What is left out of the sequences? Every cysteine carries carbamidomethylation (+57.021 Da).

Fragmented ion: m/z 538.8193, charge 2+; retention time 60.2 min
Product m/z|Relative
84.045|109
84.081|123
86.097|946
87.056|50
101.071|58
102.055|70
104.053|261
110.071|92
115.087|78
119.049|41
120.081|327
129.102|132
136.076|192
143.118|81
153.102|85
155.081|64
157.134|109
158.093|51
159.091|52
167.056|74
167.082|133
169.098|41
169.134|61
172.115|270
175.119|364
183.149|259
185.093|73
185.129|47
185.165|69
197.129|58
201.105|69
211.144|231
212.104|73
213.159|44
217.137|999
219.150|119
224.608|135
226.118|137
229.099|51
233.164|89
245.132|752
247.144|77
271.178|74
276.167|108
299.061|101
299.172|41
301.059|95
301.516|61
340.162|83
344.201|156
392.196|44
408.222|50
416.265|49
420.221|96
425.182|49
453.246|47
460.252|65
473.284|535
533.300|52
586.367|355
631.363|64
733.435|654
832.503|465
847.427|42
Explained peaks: 175.119 is y1; 416.265 is y4; 473.284 is y5; 586.367 is y6; 733.435 is y7; 832.503 is y8; 245.132 is b2; 344.201 is b3; 158.093 is y1-17; 271.178 is y2-17; 217.137 is a2; 157.134 is int. AL-28; 185.129 is int. AL; 185.165 is int. LV-28; 213.159 is int. LV; 219.150 is int. VF-28; 247.144 is int. VF; 299.172 is int. LGGA; 86.097 is imm. L/I; 104.053 is imm. M; 120.081 is imm. F
Best hit: MLVFLGGALR
Confidence: near certain
Competing matches: none
Elemental formula: C50H85N13O11S
Mass error: +2.6 ppm
Intensity explained: 62%
Bonds covered: 6 of 9
Species: Streptomyces peucetius
Observed mass: 1075.624 Da
Stretches of unproven order: M1-L2, G7-L9

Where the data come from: organism=Streptomyces peucetius subsp. caesius. Proteins were proteolysed with trypsin. How were the spectra acquired? On Q Exactive HF, using HCD.